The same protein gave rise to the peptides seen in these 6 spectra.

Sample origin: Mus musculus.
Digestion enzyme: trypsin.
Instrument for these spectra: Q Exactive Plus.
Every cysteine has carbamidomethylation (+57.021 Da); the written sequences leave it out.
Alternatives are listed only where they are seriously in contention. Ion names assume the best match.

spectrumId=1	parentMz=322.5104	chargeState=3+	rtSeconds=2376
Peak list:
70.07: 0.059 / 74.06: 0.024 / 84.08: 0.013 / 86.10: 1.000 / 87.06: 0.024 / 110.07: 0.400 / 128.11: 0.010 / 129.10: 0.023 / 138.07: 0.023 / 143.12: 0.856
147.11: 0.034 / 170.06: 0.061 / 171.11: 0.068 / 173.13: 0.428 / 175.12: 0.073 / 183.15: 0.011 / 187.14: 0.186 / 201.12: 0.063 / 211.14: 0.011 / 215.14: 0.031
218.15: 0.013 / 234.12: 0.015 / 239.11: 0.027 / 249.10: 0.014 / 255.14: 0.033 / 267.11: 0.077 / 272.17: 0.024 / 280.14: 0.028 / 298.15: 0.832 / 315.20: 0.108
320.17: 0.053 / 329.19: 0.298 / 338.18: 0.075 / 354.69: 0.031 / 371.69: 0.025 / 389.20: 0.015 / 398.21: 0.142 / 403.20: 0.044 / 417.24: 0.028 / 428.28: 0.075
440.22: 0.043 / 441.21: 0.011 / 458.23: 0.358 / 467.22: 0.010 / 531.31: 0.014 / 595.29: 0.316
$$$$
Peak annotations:
mz,ion
70.07,imm(P)
86.10,imm(L/I)
110.07,imm(H)
143.12,a2
171.11,b2
173.13,int LS-CO
175.12,y1
201.12,int LS
239.11,int HE-CO
249.10,int HE-H2O
255.14,y2-NH3
267.11,int HE
272.17,y2
298.15,y5++
320.17,int SIH-H2O
329.19,y3
338.18,int SIH
354.69,y6++
389.20,y7-H2O++
398.21,y7++
440.22,y4-H2O
441.21,y4-NH3
458.23,y4
467.22,int SIHE
595.29,y5
Peptide: GLSIHEGPR (confident, 99%)

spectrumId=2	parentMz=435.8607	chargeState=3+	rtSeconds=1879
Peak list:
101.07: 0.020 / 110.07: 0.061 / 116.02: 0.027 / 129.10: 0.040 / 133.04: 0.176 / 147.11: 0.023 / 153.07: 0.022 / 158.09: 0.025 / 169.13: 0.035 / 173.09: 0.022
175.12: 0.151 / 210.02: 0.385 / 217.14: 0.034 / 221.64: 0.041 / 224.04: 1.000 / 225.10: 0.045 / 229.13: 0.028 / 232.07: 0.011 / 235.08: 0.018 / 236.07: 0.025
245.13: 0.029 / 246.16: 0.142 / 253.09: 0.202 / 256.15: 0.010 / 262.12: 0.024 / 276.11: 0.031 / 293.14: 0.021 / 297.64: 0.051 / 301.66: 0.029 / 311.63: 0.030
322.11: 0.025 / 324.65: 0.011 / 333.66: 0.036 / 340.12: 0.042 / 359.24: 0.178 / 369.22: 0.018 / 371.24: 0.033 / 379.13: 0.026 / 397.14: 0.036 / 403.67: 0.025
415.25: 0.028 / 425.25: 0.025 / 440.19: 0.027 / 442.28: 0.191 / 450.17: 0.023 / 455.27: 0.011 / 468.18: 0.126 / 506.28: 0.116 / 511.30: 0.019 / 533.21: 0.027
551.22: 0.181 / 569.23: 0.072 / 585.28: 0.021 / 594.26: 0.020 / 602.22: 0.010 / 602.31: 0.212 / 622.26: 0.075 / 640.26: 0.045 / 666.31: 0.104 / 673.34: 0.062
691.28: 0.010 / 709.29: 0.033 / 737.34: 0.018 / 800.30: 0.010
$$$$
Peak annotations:
mz,ion
110.07,imm(H)
133.04,imm(C(cam))
158.09,y1-NH3
173.09,int AT
175.12,y1
225.10,a2
229.13,y2-NH3
232.07,int AC
235.08,b2-H2O
246.16,y2
253.09,b2
276.11,b6-H2O++
301.66,y5-CH4SO++
311.63,b7-H2O++
322.11,b3-H2O
333.66,y5++
340.12,b3
359.24,y3
379.13,b4-H2O
397.14,b4
440.19,a5
442.28,y4-CH4SO
450.17,b5-H2O
468.18,b5
506.28,y4
551.22,b6-H2O
569.23,b6
602.31,y5-CH4SO
622.26,b7-H2O
640.26,b7
666.31,y5
673.34,y6-CH4SO
737.34,y6
800.30,b8
Peptide: DHSGATACM(ox)LAR (confident, 99%)

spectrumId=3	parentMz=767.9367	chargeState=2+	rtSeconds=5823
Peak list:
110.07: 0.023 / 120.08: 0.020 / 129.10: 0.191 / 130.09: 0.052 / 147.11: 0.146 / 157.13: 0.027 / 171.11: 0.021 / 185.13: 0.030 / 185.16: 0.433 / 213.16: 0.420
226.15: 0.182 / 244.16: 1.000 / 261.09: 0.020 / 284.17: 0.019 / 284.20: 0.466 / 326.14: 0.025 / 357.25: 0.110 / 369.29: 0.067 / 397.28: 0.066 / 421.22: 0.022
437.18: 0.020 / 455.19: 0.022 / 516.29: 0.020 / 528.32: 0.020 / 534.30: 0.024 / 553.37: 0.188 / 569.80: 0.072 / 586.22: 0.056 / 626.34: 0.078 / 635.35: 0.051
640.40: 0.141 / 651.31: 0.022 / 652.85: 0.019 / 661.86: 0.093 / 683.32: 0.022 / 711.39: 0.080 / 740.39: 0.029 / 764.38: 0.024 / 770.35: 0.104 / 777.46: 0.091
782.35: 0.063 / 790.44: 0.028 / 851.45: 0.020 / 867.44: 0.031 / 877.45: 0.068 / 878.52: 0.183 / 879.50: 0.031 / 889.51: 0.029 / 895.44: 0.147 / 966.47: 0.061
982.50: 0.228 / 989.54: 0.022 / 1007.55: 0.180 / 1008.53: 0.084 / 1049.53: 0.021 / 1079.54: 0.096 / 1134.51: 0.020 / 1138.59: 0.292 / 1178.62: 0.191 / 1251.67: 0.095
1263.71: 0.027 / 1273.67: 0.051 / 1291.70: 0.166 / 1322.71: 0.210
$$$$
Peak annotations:
mz,ion
110.07,imm(H)
129.10,y1-H2O
130.09,y1-NH3
147.11,y1
157.13,int AL-CO
171.11,int VA
185.13,int AL
185.16,a2
213.16,b2
226.15,y2-H2O
244.16,y2
261.09,int ME
284.20,b3
326.14,int THS
357.25,y3
369.29,a4
397.28,b4
421.22,int HSPV
528.32,b5
553.37,y5
569.80,y10++
626.34,y11++
640.40,y6
652.85,y12-H2O++
661.86,y12++
711.39,y13++
740.39,b7-H2O
777.46,y7
877.45,b8-H2O
982.50,b9
989.54,y9-H2O
1007.55,y9
1079.54,b10
1138.59,y10
1178.62,b11
1251.67,y11
1263.71,a12
1291.70,b12
1322.71,y12
Peptide: IVALMETHSPVLPK (confident, 99%)

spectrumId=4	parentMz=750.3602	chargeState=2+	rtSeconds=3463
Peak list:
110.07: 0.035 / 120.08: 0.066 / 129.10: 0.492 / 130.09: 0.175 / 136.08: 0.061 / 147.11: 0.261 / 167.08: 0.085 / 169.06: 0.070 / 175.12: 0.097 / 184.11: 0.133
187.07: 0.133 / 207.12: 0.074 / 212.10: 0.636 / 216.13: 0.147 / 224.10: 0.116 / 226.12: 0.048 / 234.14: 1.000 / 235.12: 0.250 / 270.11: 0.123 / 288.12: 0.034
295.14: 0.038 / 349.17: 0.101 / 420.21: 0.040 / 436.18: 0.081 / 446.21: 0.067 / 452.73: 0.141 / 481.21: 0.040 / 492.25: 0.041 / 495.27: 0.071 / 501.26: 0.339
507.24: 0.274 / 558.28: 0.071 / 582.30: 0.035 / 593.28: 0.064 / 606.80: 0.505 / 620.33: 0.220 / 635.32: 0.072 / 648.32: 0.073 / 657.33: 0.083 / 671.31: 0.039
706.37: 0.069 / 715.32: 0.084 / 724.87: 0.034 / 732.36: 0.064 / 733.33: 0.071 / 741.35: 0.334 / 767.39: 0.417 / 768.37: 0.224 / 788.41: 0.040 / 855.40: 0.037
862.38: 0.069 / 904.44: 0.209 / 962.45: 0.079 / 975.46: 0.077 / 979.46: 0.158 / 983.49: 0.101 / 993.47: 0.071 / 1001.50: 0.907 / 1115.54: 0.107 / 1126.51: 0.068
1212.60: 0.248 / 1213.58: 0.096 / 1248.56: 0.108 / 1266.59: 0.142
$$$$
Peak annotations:
mz,ion
110.07,imm(H)
120.08,imm(F)
129.10,y1-H2O
130.09,y1-NH3
147.11,y1
169.06,b2-H2O
184.11,int PN-CO
187.07,b2
207.12,int PH-CO
212.10,int PN
216.13,y2-H2O
234.14,y2
235.12,int PH
270.11,b3-H2O
288.12,b3
349.17,y3
420.21,y4
446.21,int PNPH
452.73,y8++
481.21,b5-H2O
492.25,y9-H2O++
495.27,int PHFL
501.26,y9++
507.24,y5
558.28,y10++
582.30,int PHFLS
593.28,int PNPHF
606.80,y11++
620.33,y6
648.32,y12-H2O++
657.33,y12++
706.37,int PNPHFL
715.32,b7-H2O
733.33,b7
741.35,precursor-H2O++
767.39,y7
862.38,b8-H2O
904.44,y8
975.46,b9-H2O
983.49,y9-H2O
993.47,b9
1001.50,y9
1115.54,y10
1212.60,y11
1248.56,b12-H2O
Peptide: EGTPNPHFLSADSK (confident, 99%)

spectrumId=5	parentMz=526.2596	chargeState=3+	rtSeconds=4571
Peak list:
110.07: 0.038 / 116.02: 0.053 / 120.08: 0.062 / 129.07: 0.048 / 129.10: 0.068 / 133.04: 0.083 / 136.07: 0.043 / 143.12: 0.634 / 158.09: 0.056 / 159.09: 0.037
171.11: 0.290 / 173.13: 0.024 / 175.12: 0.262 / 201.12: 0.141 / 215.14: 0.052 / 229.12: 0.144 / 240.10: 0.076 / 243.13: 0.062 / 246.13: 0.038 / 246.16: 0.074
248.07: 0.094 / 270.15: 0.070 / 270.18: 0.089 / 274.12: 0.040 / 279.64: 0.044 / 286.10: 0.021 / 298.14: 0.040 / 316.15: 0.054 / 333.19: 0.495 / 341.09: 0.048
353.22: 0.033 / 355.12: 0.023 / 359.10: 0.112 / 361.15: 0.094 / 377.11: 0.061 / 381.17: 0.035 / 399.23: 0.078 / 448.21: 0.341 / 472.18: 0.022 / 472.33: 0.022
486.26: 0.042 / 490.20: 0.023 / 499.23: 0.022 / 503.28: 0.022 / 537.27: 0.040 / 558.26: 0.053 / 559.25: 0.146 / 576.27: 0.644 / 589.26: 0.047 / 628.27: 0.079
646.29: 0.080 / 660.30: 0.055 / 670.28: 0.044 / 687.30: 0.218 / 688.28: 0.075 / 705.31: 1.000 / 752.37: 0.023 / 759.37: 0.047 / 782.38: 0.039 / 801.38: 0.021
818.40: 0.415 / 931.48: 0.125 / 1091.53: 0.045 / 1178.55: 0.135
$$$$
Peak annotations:
mz,ion
133.04,imm(C(cam))
143.12,a2
158.09,y1-NH3
171.11,b2
175.12,y1
201.12,int VE-CO
215.14,int LE-CO
229.12,int VE
243.13,int LE
246.13,int CL-CO
246.16,y2
248.07,int SC
270.18,b3
274.12,int CL
279.64,y5-H2O++
298.14,int VES-H2O
316.15,int VES
333.19,y3
359.10,int ESC-H2O
361.15,int SCL
377.11,int ESC
399.23,b4
448.21,y4
486.26,b5
490.20,int ESCL
558.26,y5-H2O
559.25,y5-NH3
576.27,y5
628.27,b6-H2O
646.29,b6
687.30,y6-H2O
688.28,y6-NH3
705.31,y6
759.37,b7
801.38,y7-NH3
818.40,y7
931.48,y8
1178.55,y10
Peptide: AVVESCLLEQDSAR (confident, 99%)

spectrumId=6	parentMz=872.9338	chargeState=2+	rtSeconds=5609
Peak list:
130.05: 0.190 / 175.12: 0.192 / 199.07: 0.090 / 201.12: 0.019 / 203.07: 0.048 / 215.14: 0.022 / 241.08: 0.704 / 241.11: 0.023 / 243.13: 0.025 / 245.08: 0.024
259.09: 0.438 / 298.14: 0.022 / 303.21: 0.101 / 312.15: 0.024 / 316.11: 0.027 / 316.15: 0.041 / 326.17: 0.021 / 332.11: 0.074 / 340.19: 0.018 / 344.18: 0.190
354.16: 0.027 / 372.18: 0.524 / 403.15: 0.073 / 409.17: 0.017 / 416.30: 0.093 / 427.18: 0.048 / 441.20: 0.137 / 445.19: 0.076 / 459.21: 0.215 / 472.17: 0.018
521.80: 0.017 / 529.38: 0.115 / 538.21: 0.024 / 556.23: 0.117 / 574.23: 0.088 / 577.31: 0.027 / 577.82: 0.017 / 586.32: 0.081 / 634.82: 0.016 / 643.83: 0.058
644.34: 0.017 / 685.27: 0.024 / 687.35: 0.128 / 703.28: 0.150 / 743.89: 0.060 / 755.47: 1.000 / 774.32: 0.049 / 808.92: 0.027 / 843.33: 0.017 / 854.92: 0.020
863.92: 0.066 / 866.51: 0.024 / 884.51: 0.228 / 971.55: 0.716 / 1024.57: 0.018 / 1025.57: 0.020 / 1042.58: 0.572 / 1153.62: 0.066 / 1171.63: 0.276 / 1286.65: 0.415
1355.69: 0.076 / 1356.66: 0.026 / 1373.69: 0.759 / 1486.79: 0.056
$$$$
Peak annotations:
mz,ion
130.05,b1
175.12,y1
201.12,int LS
203.07,int SD
215.14,int EL-CO
241.08,b2-H2O
243.13,int EL
245.08,int DE
259.09,b2
298.14,int LSD-H2O
303.21,y2
316.11,int DEA
316.15,int LSD
332.11,int SDE
340.19,int PEL
344.18,a3
354.16,b3-H2O
372.18,b3
403.15,int SDEA
416.30,y3
441.20,b4-H2O
445.19,int ELSD
459.21,b4
521.80,y9++
529.38,y4
556.23,b5-H2O
574.23,b5
577.31,y10-H2O++
586.32,y10++
634.82,y11-H2O++
643.83,y11++
685.27,b6-H2O
687.35,y12++
703.28,b6
743.89,y13++
755.47,y6
774.32,b7
843.33,b8-H2O
863.92,precursor-H2O++
866.51,y7-H2O
884.51,y7
971.55,y8
1024.57,y9-H2O
1025.57,y9-NH3
1042.58,y9
1153.62,y10-H2O
1171.63,y10
1286.65,y11
1355.69,y12-H2O
1356.66,y12-NH3
1373.69,y12
1486.79,y13
Peptide: (ac)-SELSDEASEPELLKR (confident, 99%)

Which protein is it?
Ankyrin repeat and SAM domain-containing protein 3 (Anks3, Q9CZK6).

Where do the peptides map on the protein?
SELSDEASEPELLKR (2-16), DHSGATACMLAR (199-210), IVALMETHSPVLPK (217-230), GLSIHEGPR (262-270), AVVESCLLEQDSAR (536-549), EGTPNPHFLSADSK (592-605).

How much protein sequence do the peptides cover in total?
In residues: 78 of 655, or 12%.